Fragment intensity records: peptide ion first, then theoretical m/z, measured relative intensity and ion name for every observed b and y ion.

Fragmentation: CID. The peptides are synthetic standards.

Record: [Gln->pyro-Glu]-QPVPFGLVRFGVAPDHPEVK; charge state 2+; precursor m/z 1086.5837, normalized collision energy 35
x=375.224, h=20, ann=y3
x=472.277, h=190, ann=y4
x=524.775, h=20, ann=y10²⁺
x=552.282, h=30, ann=b5
x=591.327, h=230, ann=b11²⁺
x=609.336, h=320, ann=y5
x=676.359, h=20, ann=y12²⁺
x=722.387, h=30, ann=b7
x=724.362, h=20, ann=y6
x=810.946, h=30, ann=y15²⁺
x=821.415, h=160, ann=y7
x=850.949, h=140, ann=b16²⁺
x=892.452, h=80, ann=y8
x=899.475, h=40, ann=b17²⁺
x=933.007, h=90, ann=y17²⁺
x=963.997, h=629, ann=b18²⁺
x=977.557, h=60, ann=b9
x=982.541, h=10, ann=y18²⁺
x=991.521, h=20, ann=y9
x=1013.531, h=430, ann=b19²⁺
x=1031.068, h=20, ann=y19²⁺
x=1048.542, h=40, ann=y10
x=1124.625, h=40, ann=b10
x=1181.647, h=30, ann=b11
x=1195.611, h=30, ann=y11
x=1280.715, h=160, ann=b12
x=1351.752, h=480, ann=b13
x=1448.805, h=20, ann=b14
x=1450.780, h=30, ann=y13
x=1563.864, h=999, ann=y14
x=1620.886, h=10, ann=y15
x=1700.891, h=410, ann=b16

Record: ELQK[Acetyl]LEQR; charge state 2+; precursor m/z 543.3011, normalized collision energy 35
x=175.119, h=120, ann=y1
x=243.134, h=40, ann=b2
x=303.178, h=569, ann=y2
x=358.208, h=20, ann=y5²⁺
x=371.193, h=50, ann=b3
x=422.238, h=470, ann=y6²⁺
x=432.220, h=999, ann=y3
x=478.780, h=30, ann=y7²⁺
x=545.304, h=40, ann=y4
x=654.382, h=110, ann=b5
x=715.410, h=450, ann=y5
x=783.425, h=80, ann=b6
x=843.468, h=100, ann=y6
x=911.483, h=60, ann=b7

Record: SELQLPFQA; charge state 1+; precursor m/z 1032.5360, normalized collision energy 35
x=330.166, h=20, ann=b3
x=365.182, h=30, ann=y3
x=458.225, h=10, ann=b4
x=462.235, h=999, ann=y4
x=571.309, h=160, ann=b5
x=575.319, h=220, ann=y5
x=668.361, h=10, ann=b6
x=703.377, h=60, ann=y6
x=815.430, h=120, ann=b7
x=816.461, h=90, ann=y7
x=943.488, h=579, ann=b8

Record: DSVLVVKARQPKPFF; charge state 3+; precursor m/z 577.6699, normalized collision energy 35
x=203.066, h=46, ann=b2
x=302.135, h=105, ann=b3
x=313.155, h=23, ann=y2
x=318.181, h=23, ann=y5²⁺
x=371.229, h=12, ann=b7²⁺
x=382.211, h=23, ann=y6²⁺
x=406.747, h=23, ann=b8²⁺
x=410.207, h=116, ann=y3
x=415.219, h=105, ann=b4
x=460.261, h=70, ann=y7²⁺
x=484.798, h=70, ann=b9²⁺
x=495.780, h=139, ann=y8²⁺
x=514.287, h=128, ann=b5
x=538.302, h=116, ann=y4
x=548.827, h=337, ann=b10²⁺
x=559.827, h=546, ann=y9²⁺
x=597.354, h=23, ann=b11²⁺
x=609.361, h=581, ann=y10²⁺
x=613.356, h=35, ann=b6
x=635.355, h=93, ann=y5
x=658.896, h=999, ann=y11²⁺
x=661.401, h=197, ann=b12²⁺
x=709.928, h=46, ann=b13²⁺
x=715.438, h=825, ann=y12²⁺
x=741.451, h=35, ann=b7
x=763.414, h=139, ann=y6
x=764.972, h=639, ann=y13²⁺
x=783.462, h=244, ann=b14²⁺
x=808.488, h=105, ann=y14²⁺
x=812.488, h=35, ann=b8
x=968.589, h=23, ann=b9
x=990.552, h=12, ann=y8

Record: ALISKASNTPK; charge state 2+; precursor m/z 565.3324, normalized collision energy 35
x=185.128, h=130, ann=b2
x=244.166, h=170, ann=y2
x=298.213, h=90, ann=b3
x=345.213, h=70, ann=y3
x=373.214, h=70, ann=y7²⁺
x=385.245, h=130, ann=b4
x=416.730, h=250, ann=y8²⁺
x=443.753, h=30, ann=b9²⁺
x=459.256, h=60, ann=y4
x=473.272, h=999, ann=y9²⁺
x=492.280, h=20, ann=b10²⁺
x=513.340, h=60, ann=b5
x=529.814, h=190, ann=y10²⁺
x=546.288, h=330, ann=y5
x=584.377, h=100, ann=b6
x=617.325, h=759, ann=y6
x=671.409, h=50, ann=b7
x=745.420, h=260, ann=y7
x=785.452, h=50, ann=b8
x=832.452, h=749, ann=y8
x=886.499, h=120, ann=b9
x=945.536, h=240, ann=y9
x=983.552, h=20, ann=b10